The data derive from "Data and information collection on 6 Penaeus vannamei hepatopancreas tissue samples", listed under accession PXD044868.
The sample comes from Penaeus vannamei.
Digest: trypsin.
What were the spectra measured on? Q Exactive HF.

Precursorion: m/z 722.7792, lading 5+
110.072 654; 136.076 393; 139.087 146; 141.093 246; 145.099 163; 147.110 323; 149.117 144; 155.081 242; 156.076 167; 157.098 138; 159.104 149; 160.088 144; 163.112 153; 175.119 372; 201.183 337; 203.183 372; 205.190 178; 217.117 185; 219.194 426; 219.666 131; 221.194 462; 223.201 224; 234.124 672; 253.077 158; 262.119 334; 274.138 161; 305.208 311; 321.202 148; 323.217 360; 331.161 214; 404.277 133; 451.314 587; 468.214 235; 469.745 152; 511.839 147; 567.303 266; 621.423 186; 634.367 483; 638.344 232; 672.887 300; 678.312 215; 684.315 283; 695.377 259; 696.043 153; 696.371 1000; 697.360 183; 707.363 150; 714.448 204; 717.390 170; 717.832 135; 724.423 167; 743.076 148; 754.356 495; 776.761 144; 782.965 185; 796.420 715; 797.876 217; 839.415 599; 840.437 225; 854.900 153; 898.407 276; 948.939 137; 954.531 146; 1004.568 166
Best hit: [+304.2054]-FDASNVGATDTGYVDVEHGSESALK[+304.2054]K[+304.2054] (probable, 90%)
Formula: C136[13C]21H249N40[15N]3O53; Precursor error: -3.6 ppm; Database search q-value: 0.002; Observed mass: 3608.860 Da; Order not fixed by the main ion series: F1-D2, S4-N5, V6-D10, G12-V14, D15-E17, G19-K25
Fragment ions:
mz,ion
110.072,imm(H)
136.076,imm(Y)
451.314,y1
567.303,b2
638.344,b3
707.363,b4-H2O
714.448,y8++
743.076,y15+++
776.761,y16+++
782.965,y9++
839.415,b5
954.531,y12++